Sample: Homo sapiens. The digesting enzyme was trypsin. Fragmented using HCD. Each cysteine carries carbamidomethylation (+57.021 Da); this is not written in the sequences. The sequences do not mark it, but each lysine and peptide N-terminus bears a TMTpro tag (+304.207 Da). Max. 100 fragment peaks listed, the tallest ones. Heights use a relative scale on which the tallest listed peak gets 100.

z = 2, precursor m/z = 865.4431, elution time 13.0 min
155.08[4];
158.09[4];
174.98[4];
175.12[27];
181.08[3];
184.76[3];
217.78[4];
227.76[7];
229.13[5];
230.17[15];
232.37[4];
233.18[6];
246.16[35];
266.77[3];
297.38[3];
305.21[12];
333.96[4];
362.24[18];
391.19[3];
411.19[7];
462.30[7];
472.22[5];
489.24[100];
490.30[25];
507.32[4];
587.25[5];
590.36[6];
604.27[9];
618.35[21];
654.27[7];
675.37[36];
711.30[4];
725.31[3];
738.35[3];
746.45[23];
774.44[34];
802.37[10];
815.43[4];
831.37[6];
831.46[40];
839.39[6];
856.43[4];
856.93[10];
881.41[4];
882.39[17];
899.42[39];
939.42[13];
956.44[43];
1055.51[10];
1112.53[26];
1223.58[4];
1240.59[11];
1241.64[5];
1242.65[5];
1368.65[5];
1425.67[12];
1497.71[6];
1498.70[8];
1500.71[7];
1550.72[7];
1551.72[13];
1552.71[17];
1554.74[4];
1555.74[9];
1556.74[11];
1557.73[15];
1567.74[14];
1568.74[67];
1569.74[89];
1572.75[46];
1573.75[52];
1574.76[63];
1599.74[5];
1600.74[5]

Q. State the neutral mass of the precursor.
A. (m/z − 1.00728) × 2 = 1728.872 Da.

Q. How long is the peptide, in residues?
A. 14 residues.

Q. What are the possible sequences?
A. GQQGVGPPTDNEAR [0.99]

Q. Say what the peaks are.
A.
ion	m/z
y1	175.12
y2	246.16
y4	489.24
y5	604.27
y7	802.37
y8	899.42
y9	956.44
y10	1055.51
y11	1112.53
y12	1240.59
y13	1368.65
b1	362.24
b2	490.30
b3	618.35
b4	675.37
b5	774.44
b6	831.46
b10	1241.64
y1-NH3	158.09
y2-NH3	229.13
y4-NH3	472.22
y5-NH3	587.25
y8-H2O	881.41
y8-NH3	882.39
y9-NH3	939.42
a2	462.30
a3	590.36
a5	746.45
precursor-H2O 2+	856.43
precursor-NH3 2+	856.93
int(GP)	155.08
int(PPTD)	411.19
int(PPTDNE)	654.27
intact tag	305.21
b10 M+1	1242.65

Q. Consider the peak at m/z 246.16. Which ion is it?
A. The signal at m/z 246.16 corresponds to y2, namely the last 2 residues (AR), charge 1+.

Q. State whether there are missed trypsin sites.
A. No site was missed.